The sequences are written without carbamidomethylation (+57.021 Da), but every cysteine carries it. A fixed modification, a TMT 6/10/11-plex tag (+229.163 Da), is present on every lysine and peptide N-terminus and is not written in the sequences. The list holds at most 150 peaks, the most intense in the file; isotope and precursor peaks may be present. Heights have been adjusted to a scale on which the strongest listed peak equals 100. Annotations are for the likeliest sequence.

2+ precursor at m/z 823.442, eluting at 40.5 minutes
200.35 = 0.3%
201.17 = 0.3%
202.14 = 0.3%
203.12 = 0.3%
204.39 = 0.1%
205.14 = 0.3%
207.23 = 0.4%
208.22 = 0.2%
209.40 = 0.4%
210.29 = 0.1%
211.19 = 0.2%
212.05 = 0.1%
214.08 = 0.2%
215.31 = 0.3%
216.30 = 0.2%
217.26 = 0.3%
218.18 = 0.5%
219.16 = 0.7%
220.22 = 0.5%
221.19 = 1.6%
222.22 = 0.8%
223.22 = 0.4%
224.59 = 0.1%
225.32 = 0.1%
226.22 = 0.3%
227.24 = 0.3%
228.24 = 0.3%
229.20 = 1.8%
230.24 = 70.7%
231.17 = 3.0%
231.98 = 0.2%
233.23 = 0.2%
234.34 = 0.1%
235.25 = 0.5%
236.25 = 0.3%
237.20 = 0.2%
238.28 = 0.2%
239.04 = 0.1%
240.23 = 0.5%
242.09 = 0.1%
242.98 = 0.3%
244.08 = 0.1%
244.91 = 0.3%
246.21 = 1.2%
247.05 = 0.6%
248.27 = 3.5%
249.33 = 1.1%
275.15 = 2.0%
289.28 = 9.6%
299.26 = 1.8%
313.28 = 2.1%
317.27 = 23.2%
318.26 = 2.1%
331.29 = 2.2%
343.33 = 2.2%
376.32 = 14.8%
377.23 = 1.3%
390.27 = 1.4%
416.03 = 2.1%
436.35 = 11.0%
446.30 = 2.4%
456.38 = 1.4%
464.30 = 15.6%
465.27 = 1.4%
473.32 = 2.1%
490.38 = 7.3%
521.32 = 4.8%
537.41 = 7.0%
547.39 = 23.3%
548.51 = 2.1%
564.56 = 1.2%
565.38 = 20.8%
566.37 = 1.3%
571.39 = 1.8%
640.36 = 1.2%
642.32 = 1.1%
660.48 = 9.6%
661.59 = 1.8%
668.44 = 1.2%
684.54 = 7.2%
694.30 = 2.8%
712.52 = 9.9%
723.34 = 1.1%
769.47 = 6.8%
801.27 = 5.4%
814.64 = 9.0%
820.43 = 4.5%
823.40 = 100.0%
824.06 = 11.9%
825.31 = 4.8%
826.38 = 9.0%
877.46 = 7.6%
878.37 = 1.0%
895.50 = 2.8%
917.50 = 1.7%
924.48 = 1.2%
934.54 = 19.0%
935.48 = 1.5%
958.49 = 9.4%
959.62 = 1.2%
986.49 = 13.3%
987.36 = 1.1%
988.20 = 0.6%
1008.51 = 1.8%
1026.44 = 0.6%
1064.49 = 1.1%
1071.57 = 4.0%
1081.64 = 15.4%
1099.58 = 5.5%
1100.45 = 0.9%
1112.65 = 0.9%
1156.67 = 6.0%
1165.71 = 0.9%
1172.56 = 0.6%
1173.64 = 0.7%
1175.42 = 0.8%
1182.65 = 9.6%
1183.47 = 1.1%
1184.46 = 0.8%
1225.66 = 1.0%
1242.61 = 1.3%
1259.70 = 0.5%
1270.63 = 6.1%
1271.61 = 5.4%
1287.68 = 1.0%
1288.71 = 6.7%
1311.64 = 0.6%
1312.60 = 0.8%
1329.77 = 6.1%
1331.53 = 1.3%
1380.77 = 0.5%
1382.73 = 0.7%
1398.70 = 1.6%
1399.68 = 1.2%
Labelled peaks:
- y1, 376.32
- y2, 490.38
- y3, 547.39
- y4, 660.48
- y5, 820.43
- y6, 877.46
- y7, 934.54
- y8, 1081.64
- y9, 1182.65
- y10, 1329.77
- b1, 317.27
- b2, 464.30
- b3, 565.38
- b4, 712.52
- b5, 769.47
- b6, 826.38
- b7, 986.49
- b8, 1099.58
- b9, 1156.67
- b10, 1270.63
- y2-NH3, 473.32
- y7-NH3, 917.50
- b2-H2O, 446.30
- b4-H2O, 694.30
- a1, 289.28
- a2, 436.35
- a3, 537.41
- a4, 684.54
- a7, 958.49
- a8, 1071.57
- precursor-H2O(2+), 814.64
- y1 iso1, 377.23
- b2 iso1, 465.27
- y3 iso1, 548.51
- b3 iso1, 566.37
- y4 iso1, 661.59
- y6 iso1, 878.37
- y7 iso1, 935.48
- b7 iso1, 987.36
- b8 iso1, 1100.45
- y9 iso1, 1183.47
- b10 iso1, 1271.61
First choice: SFTFGGCLGNK
Confidence in the match: 99%
Modified residues: only the fixed ones | Formula: C68[13C]8H118N16[15N]2O20S | Intensity explained: 53% | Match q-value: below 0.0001 | From protein: Kunitz-type protease inhibitor 1 (Spint1, Q9R097) | Protein positions: 271-281 | Stretches of unproven order: none

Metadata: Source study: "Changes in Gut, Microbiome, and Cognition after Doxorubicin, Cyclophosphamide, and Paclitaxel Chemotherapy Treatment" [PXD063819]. Species sampled: Mus musculus. Peptides were generated by digestion with trypsin. These spectra were measured on Orbitrap Eclipse. MS2 resolution: low (0.5 m/z tolerance).